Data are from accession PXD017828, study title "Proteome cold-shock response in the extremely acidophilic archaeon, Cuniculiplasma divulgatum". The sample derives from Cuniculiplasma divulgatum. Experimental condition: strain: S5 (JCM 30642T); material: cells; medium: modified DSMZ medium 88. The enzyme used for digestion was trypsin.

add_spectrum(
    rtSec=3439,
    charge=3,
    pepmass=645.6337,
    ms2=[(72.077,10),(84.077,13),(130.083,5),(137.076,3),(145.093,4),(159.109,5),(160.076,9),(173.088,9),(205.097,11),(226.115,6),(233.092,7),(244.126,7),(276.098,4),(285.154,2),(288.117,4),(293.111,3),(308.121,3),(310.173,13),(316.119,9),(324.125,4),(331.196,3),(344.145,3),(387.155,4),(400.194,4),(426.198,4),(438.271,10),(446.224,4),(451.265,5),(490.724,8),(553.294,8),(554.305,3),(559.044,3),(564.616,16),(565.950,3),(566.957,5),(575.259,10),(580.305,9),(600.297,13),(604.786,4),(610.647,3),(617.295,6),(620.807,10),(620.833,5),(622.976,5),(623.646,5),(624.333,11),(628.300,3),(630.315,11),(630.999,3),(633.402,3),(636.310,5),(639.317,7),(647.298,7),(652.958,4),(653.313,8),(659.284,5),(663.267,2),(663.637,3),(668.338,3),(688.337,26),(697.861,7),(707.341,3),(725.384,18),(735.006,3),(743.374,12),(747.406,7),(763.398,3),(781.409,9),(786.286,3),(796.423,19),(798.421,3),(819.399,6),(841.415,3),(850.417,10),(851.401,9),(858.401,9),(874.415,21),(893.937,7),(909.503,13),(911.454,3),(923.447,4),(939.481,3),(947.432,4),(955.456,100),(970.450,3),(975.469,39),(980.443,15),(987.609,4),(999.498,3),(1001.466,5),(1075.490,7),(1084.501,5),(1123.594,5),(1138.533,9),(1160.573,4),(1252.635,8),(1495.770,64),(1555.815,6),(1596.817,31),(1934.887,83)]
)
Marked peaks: 451.265 is y3 +LYR; 580.305 is y4 +E; 743.374 is y5 +Y; 858.401 is y6 +D; 955.456 is y7 +P; 1084.501 is y8 +E; 575.259 is b5; 688.337 is b6 +L; 851.401 is b7 +Y; 426.198 is b7 2+; 980.443 is b8 +E; 490.724 is b8 2+; 1934.887 is parent
Peptide candidates:
1. KEDAMLYEPDYELYR	99%
Calculated monoisotopic mass: 1933.8768 Da | Mass error: +1.3 ppm | Intensity explained: 31% | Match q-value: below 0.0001 | Order not fixed by the main ion series: K1-M5, L13-R15